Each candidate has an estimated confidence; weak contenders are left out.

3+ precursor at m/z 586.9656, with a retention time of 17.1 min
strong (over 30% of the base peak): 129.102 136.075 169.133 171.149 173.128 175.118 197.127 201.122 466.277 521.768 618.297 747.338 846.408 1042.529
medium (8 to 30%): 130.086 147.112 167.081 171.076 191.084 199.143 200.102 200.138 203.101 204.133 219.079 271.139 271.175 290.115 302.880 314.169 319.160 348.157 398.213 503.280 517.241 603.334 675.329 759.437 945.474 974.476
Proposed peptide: SIM[Oxidation]AAAGVPVVEGYH[Carbamidomethyl]GK (confidence 0.90)
Molecular formula: C77H123N21O24S; Calculated mass: 1757.8771 Da; Precursor error: -1.2 ppm; Share of listed intensity explained: 68%; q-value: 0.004
Fragment matches: 147.112: y1, 204.133: y2, 398.213: y3, 747.338: y6, 846.408: y7, 945.474: y8, 1042.529: y9, 521.768: y9^2, 201.122: b2, 348.157: b3, 129.102: y1-H2O, 130.086: y1-NH3, 173.128: a2, 169.133: int VP-CO, 171.149: int VV-CO, 191.084: int M[Oxidation]A-CO, 197.127: int VP, 199.143: int VV, 200.102: int AAG, 219.079: int M[Oxidation]A, 271.139: int AAAG, 290.115: int M[Oxidation]AA, 136.075: Y immonium

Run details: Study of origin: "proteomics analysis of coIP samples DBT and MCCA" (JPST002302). Sample from Mus musculus. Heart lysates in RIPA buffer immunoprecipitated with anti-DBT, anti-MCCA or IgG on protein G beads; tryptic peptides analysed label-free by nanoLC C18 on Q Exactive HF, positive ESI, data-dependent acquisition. The peptides come from proteins digested with trypsin. Fragmentation mode: HCD.